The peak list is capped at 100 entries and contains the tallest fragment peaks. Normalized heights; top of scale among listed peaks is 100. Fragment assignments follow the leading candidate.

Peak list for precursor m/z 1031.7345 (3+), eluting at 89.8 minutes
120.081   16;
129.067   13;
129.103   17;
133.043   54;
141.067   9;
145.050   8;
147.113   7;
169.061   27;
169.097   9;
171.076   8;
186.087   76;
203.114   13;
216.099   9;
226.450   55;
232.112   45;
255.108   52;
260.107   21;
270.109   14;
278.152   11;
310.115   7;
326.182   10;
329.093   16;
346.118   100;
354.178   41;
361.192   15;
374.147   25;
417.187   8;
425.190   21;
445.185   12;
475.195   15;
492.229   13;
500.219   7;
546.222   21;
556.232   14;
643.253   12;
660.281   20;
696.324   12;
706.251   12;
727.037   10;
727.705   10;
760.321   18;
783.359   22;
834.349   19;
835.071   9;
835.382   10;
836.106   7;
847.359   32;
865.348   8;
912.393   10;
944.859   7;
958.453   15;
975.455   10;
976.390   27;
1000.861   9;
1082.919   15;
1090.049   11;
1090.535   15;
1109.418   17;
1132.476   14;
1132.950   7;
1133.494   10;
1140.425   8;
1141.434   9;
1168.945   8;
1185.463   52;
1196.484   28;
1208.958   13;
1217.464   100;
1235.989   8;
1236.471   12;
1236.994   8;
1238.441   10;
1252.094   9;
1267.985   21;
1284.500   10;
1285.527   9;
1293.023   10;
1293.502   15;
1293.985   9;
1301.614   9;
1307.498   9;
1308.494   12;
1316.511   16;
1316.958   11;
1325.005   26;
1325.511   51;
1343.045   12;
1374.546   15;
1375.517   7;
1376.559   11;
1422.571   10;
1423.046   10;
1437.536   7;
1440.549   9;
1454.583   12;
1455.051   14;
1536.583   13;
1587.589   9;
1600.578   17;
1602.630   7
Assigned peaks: {"Imm-F": 120.081, "y1-H2O": 129.103, "Imm-C(cam)": 133.043, "y1": 147.113, "b2-NH3": 169.061, "b2": 186.087, "int NT": 216.099, "int C[Carbamidomethyl]V-CO": 232.112, "int C[Carbamidomethyl]V": 260.107, "y4-NH3(2+)": 270.109, "y2": 278.152, "b3-NH3": 329.093, "b3": 346.118, "y3-CH4SO": 361.192, "int C[Carbamidomethyl]VN": 374.147, "y3": 425.190, "b4": 445.185, "int C[Carbamidomethyl]VNT": 475.195, "y4-CH4SO": 492.229, "int PGDFE": 546.222, "y4": 556.232, "b6-NH3": 643.253, "b6": 660.281, "y6-CH4SO": 696.324, "int PGDFEC[Carbamidomethyl]": 706.251, "y6": 760.321, "y7-CH4SO": 783.359, "y7": 847.359, "y8-CH4SO": 912.393, "y15(2+)": 944.859, "y8": 976.390, "y16-NH3(2+)": 1000.861, "y17(2+)": 1082.919, "y10-CH4SO": 1132.476, "y18(2+)": 1140.425, "y19(2+)": 1168.945, "y20-CH4SO(2+)": 1185.463, "y10": 1196.484, "y20-NH3(2+)": 1208.958, "y20(2+)": 1217.464, "y21-CH4SO(2+)": 1235.989, "y21(2+)": 1267.985, "y11-H2O": 1307.498, "y11-NH3": 1308.494, "y22-NH3(2+)": 1316.511, "y22(2+)": 1325.005, "y11": 1325.511, "y23(2+)": 1374.546, "y12-CH4SO": 1376.559, "y12": 1440.549, "y24(2+)": 1454.583, "y13-CH4SO": 1536.583, "y13": 1600.578}
Peptide call: GQC[Carbamidomethyl]VNTPGDFEC[Carbamidomethyl]KC[Carbamidomethyl]DEGYESGFMM[Oxidation]MK 0.90; GQC[Carbamidomethyl]VNTPGDFEC[Carbamidomethyl]KC[Carbamidomethyl]DEGYESGFMMM[Oxidation]K 0.10
Positional isomers that this scan does not fully resolve.
Modified residues: carbamidomethylation on C3, carbamidomethylation on C12, carbamidomethylation on C14 and oxidation on M24; Chemical formula: C126H189N33O46S6; Precursor error: +0.9 ppm; Bonds covered: 20 of 25; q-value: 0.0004; Protein's organism: Homo sapiens; Observed mass: 3092.182 Da; Stretches of unproven order: G1-Q2, F10-E11, C12-K13, G17-Y18, G21-F22

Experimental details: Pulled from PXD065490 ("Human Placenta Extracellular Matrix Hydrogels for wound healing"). In terms of species, the sample is from Homo sapiens. Sample details: material: decellularized placental extracellular matrix. The protein sample was treated with trypsin for digestion. Mass spectrometer: Orbitrap Exploris 480.